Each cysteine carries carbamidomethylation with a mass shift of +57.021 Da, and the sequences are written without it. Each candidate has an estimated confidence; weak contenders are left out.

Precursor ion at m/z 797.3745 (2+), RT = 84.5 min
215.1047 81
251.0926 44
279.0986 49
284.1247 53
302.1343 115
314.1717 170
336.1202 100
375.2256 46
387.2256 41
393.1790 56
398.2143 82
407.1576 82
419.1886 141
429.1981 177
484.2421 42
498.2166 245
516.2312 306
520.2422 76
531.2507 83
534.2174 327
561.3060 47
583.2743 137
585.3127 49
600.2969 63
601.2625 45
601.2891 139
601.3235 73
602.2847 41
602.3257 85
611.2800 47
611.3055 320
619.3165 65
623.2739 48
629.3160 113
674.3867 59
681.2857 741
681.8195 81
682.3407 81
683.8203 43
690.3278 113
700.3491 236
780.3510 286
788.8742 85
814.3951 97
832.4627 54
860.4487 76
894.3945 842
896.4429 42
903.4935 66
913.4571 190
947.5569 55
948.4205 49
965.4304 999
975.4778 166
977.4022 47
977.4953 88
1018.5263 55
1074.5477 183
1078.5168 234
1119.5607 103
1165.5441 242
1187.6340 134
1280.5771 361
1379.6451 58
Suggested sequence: DVVDSLANVFDEDR
Certainty: 0.99
Formula: C67H104N18O27
Monoisotopic mass: 1592.7318 Da
Mass error: +1.6 ppm
Intensity explained: 73%
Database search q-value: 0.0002
Precursor neutral mass: 1592.734 Da
Specificity: one end was not made by the enzyme
Fragment matches: 419.1886 = y3, 534.2174 = y4, 681.2857 = y5, 780.3510 = y6, 894.3945 = y7, 965.4304 = y8, 1078.5168 = y9, 1165.5441 = y10, 583.2743 = y10^2+, 1280.5771 = y11, 1379.6451 = y12, 690.3278 = y12^2+, 215.1047 = b2, 314.1717 = b3, 429.1981 = b4, 516.2312 = b5, 629.3160 = b6, 700.3491 = b7, 814.3951 = b8, 913.4571 = b9, 531.2507 = y9-NH3^2+, 681.8195 = y12-NH3^2+, 498.2166 = b5-H2O, 611.3055 = b6-H2O, 682.3407 = b7-H2O, 896.4429 = b9-NH3, 601.3235 = a6, 284.1247 = int. VDS-H2O, 302.1343 = int. VDS

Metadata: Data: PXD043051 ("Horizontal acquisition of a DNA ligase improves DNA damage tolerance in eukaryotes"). Origin (species): Adineta vaga. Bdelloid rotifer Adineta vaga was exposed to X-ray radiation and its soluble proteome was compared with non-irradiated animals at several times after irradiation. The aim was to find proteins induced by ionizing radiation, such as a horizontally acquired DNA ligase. Experimental condition: material: whole animal soluble protein extract. Protease for the digest: trypsin. Instrument used: timsTOF Pro.